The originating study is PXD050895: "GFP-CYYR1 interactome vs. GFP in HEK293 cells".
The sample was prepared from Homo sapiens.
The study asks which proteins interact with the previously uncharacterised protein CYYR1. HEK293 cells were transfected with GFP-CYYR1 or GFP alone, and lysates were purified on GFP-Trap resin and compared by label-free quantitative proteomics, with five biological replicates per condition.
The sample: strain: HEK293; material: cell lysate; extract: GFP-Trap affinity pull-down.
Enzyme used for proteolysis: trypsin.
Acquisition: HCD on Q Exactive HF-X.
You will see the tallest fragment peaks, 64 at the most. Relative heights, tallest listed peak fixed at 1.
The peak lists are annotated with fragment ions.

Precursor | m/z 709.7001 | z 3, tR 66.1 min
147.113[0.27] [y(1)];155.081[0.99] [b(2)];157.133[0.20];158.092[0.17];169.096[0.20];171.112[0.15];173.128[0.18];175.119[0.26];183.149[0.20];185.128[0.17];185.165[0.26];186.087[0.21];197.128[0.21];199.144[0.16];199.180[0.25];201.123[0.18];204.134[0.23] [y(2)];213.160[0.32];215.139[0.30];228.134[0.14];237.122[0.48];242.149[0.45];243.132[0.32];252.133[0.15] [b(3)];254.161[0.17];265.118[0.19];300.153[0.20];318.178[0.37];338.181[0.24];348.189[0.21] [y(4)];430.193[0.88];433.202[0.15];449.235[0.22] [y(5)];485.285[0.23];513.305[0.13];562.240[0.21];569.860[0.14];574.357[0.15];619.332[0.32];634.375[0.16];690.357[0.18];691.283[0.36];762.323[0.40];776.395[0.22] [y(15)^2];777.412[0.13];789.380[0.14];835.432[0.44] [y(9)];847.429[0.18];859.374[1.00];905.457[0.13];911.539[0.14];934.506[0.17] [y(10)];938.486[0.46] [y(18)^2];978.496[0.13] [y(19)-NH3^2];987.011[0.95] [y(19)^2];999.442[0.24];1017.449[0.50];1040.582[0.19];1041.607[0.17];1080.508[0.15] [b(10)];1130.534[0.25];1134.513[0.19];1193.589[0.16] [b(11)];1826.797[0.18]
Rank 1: GPPPARPEYDLVCIGLTGSGK (prob. 0.99)
PTMs: none; Chemical formula: C94H151N25O29S; Precursor mass error: -2.1 ppm; Intensity explained: 27%; Bond coverage: 10 of 20; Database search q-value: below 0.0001; Protein's organism: Homo sapiens; Observed mass: 2126.078 Da
Probable second peptide in the scan: GALEGLPRPPPPVKVVVLGTPAEEDGGGK (4+), giving 242.149 [b(3)], 318.178 [y(4)], 433.202 [y(5)], 762.323 [y(8)], 859.374 [y(9)], 1017.449 [y(11)], 1130.534 [y(12)]